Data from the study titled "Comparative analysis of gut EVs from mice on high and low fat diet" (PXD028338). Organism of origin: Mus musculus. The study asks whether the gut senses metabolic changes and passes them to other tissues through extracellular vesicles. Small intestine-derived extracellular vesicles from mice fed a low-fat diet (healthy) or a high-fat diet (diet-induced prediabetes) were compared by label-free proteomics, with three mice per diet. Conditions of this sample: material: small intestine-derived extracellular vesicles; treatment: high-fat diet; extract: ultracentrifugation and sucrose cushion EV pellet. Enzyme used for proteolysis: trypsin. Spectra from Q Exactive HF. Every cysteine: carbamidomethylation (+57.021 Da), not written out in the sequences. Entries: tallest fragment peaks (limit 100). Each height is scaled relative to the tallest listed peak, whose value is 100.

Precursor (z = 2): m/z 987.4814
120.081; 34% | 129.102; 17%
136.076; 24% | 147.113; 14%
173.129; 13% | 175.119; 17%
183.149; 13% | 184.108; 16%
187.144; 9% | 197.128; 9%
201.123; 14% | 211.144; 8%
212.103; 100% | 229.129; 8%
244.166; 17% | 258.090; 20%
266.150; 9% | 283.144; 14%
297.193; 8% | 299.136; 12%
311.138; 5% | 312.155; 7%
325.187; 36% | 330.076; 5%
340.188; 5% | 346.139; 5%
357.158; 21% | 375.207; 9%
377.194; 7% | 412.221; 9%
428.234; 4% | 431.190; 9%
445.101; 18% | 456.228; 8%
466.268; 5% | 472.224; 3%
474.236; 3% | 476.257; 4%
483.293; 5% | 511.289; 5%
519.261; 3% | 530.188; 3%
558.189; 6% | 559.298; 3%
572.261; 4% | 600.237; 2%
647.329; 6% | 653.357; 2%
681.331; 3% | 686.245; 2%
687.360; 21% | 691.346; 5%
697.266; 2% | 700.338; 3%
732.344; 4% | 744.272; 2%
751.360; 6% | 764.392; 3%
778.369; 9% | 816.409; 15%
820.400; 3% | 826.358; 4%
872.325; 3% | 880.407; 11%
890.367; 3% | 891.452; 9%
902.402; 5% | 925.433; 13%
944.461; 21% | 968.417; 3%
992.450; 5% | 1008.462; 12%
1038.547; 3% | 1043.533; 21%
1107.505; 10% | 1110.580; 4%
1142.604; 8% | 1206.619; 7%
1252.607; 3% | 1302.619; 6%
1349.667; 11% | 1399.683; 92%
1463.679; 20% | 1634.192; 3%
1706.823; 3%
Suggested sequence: VSPNLPCVVQEGAM(ox)VMAR (good)
Mods: oxidation on M14
Precursor mass error: -2.5 ppm
Matched intensity: 30%
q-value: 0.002
Protein match: Pyrroline-5-carboxylate reductase 3 (Pycr3, Q9DCC4)
Organism: Mus musculus
Precursor neutral mass: 1972.948 Da
Stretches of unproven order: V1-L5, P6-V9, G12-V15, M16-A17
Fragment assignments: 175.12 -> y1, 229.13 -> y2-NH3, 266.15 -> b3-H2O, 377.19 -> y3, 483.29 -> a5, 511.29 -> b5, 687.36 -> y7-CH4SO, 732.34 -> y13(2+), 751.36 -> y7, 816.41 -> y8-CH4SO, 880.41 -> y8, 944.46 -> y9-CH4SO, 1008.46 -> y9, 1043.53 -> y10-CH4SO, 1142.60 -> y11-CH4SO, 1399.68 -> y13-CH4SO, 1463.68 -> y13